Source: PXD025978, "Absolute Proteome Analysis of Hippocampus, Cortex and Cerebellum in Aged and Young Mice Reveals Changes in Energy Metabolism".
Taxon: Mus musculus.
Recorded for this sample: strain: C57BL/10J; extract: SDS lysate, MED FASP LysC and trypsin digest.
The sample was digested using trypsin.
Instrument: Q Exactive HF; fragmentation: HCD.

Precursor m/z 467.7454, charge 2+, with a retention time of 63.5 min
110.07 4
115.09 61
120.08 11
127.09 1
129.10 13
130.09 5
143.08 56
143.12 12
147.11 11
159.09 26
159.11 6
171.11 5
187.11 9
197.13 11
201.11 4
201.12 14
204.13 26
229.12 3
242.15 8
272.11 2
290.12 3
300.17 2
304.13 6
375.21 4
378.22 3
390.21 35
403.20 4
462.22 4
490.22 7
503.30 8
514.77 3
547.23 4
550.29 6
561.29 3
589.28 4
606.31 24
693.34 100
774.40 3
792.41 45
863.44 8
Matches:
* AAVSCLWGK	secure, 99%
PTMs: none; Elemental formula: C42H67N11O11S; Calculated monoisotopic mass: 933.4742 Da; Backbone bonds with an ion: 8 of 8; Observed mass: 933.476 Da; Order not shown by the fragments: none
Peak labels: 115.09 a2, 129.10 y1-H2O, 130.09 y1-NH3, 143.08 b2, 143.12 internal AV-CO, 147.11 y1, 159.09 immonium W, 171.11 internal AV, 187.11 y2-NH3, 204.13 y2, 242.15 b3, 272.11 internal VSC-H2O, 290.12 internal VSC, 300.17 internal LW, 304.13 internal SCL, 390.21 y3, 403.20 internal VSCL, 503.30 y4, 589.28 y5-NH3, 606.31 y5, 693.34 y6, 774.40 y7-H2O, 792.41 y7, 863.44 y8